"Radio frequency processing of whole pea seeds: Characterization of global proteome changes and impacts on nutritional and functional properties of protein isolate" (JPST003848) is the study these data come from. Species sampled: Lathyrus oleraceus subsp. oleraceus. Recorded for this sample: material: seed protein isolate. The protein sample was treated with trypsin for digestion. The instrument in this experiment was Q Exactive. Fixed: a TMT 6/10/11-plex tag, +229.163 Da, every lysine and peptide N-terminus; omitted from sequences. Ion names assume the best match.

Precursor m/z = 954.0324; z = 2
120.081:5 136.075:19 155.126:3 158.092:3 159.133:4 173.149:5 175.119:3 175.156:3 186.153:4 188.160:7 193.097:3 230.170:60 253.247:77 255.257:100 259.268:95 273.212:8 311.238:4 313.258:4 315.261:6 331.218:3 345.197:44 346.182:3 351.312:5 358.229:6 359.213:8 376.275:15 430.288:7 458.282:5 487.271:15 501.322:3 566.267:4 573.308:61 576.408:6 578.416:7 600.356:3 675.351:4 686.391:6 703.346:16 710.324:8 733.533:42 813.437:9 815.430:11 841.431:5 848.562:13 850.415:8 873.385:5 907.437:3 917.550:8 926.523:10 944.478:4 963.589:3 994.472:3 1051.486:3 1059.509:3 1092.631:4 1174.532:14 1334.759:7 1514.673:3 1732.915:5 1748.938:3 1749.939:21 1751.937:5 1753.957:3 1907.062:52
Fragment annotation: 230.170: tag ion | 345.197: b1 | 376.275: y1 | 430.288: a2 | 458.282: b2 | 573.308: b3 | 686.391: b4 | 733.533: y2 | 815.430: b5 | 848.562: y3 | 944.478: b6 | 963.589: y4 | 1059.509: b7 | 1092.631: y5 | 1174.532: b8 | 1334.759: y7 | 1907.062: prec
Call: DIDIEEDDKK (99%)
Molecular formula: C74[13C]12H142N15[15N]3O29
Precursor error: -0.1 ppm
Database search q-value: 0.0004
Source protein: Uncharacterized protein (KIW84_032973, A0A9D4XWD7)
Protein's organism: Pisum sativum
Precursor neutral mass: 1906.050 Da
Apparently also in the isolation window: QESEFGSGYGDGAQESEYGSGYGGGR, 3+, precursor 954.08. Ions: 175.119: y1 | 346.182: y4 | 487.271: b2 | 566.267: y6 | 703.346: b4 | 710.324: y8 | 850.415: b5 | 873.385: y9 | 907.437: b6 | 994.472: b7 | 1051.486: b8